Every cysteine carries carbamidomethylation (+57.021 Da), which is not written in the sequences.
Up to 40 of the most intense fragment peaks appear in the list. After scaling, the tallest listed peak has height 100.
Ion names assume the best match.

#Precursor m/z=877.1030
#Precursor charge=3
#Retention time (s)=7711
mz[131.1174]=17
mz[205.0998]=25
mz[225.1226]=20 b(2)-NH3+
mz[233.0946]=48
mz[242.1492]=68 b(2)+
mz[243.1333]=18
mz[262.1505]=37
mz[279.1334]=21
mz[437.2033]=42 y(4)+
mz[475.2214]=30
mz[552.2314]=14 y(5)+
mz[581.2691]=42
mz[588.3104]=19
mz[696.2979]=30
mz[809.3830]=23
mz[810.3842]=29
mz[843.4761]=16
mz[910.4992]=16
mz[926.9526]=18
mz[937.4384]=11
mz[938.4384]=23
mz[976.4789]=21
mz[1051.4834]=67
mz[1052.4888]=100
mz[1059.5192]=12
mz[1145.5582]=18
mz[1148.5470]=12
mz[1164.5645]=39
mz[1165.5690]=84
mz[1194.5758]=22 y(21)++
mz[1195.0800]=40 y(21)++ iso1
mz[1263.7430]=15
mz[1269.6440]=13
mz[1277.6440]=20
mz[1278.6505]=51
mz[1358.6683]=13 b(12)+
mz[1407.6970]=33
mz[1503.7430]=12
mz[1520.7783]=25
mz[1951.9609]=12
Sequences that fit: {"IQVDAYFSPIHSQLDHLLDPSSF": 0.60}
Precursor neutral mass: 2628.287 Da

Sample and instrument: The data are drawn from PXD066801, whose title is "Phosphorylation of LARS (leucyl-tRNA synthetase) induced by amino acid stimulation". The analysed material came from Homo sapiens. Proteins were proteolysed with trypsin. Source instrument: Orbitrap Eclipse.